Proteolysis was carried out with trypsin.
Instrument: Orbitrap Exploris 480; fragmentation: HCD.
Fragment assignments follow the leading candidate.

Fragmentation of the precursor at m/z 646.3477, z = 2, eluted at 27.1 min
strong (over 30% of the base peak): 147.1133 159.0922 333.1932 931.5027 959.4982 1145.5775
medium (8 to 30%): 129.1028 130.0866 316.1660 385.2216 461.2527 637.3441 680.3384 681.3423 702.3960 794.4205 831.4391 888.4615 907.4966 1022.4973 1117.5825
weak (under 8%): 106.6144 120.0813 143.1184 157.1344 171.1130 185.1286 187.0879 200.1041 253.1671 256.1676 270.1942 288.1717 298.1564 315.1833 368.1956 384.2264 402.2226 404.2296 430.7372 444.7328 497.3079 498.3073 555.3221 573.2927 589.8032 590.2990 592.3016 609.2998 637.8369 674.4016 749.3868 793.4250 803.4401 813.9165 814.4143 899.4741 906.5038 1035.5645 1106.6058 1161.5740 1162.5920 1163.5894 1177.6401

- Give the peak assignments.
  147.1133 is y1 +K, 333.1932 is y2 +W, 404.2296 is y3 +A, 461.2527 is y4 +G, 590.2990 is y5 +E, 1022.4973 is y9, 589.8032 is y10++ +R, 270.1942 is b2 +IR, 385.2216 is b3 +D, 498.3073 is b4 +L, 555.3221 is b5 +G, 702.3960 is b6 +F, 831.4391 is b7 +E, 888.4615 is b8 +G, 444.7328 is b8++, 959.4982 is b9 +A, 1145.5775 is b10 +W, 573.2927 is b10++, 129.1028 is y1-H2O, 130.0866 is y1-NH3, 315.1833 is y2-H2O, 316.1660 is y2-NH3, 1161.5740 is y10-NH3, 253.1671 is b2-NH3, 368.1956 is b3-NH3, 814.4143 is b7-NH3, 674.4016 is a6, 803.4401 is a7, 931.5027 is a9, 1117.5825 is a10, 637.3441 is parent-H2O++, 637.8369 is parent-NH3++, 143.1184 is LG-CO internal, 171.1130 is LG internal, 120.0813 is immonium F, 159.0922 is immonium W

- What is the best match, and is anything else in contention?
  IRDLGFEGAWK
Probability correct: 99%
Probably mixed in: IAAQLLAGNGFSK [z=2] - 185.1286 is b2, 256.1676 is b3, 384.2264 is b4, 497.3079 is b5, 609.2998 is y6, 680.3384 is y7, 793.4250 is y8, 906.5038 is y9